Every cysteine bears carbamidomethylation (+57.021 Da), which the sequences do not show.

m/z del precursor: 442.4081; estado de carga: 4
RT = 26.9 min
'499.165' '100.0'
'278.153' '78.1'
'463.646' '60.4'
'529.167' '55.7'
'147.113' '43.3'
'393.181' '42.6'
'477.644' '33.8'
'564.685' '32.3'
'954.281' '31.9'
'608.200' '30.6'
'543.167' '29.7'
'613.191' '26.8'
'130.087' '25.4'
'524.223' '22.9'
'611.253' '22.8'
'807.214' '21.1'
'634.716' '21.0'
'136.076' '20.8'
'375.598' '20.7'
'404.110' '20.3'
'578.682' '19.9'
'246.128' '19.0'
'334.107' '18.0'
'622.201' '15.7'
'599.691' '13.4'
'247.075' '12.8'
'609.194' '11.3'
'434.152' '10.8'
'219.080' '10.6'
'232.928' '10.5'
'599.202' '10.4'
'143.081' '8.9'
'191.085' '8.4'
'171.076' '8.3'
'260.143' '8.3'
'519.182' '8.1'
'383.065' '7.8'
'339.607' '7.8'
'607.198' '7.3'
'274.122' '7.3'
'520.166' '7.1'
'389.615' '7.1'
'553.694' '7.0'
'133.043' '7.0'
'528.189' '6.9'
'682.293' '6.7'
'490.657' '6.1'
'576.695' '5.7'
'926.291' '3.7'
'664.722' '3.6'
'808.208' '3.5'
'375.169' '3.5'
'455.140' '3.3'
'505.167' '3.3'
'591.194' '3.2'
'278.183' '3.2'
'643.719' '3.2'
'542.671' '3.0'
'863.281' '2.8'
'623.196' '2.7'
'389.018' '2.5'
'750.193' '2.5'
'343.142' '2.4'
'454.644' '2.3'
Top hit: CLCYDGFMASMDMK with a calcium ion in place of two protons (+37.947 Da); the site is not settled, probability 90%
Protein match: Fibrillin-2 (FBN2, P35556)
Location: 1308-1321
Taxon: Homo sapiens
Observed mass: 1765.603 Da
Fragment matches:
ion	m/z
y(1)-17	130.087
a(1)	133.043
imm Y	136.076
y(1)	147.113
a(2)	246.128
y(2)-18	260.143
b(2)	274.122
y(2)	278.153
SMD internal	334.107
y(3)-18	375.169
y(3)	393.181
b(3)	434.152
y(4)	524.223
y(10)-18(2+)	576.695
y(5)	611.253
y(6)	682.293
b(5)	750.193
b(6)	807.214
a(7)	926.291
b(7)	954.281

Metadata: The sample analysed here came from Homo sapiens. Sample conditions: strain: HEK293T; material: recombinant protein purified from conditioned medium; genotype: wild type; protein: FBN2 N-terminal fragment. The protease here was trypsin. Data were collected with HCD fragmentation on Q Exactive.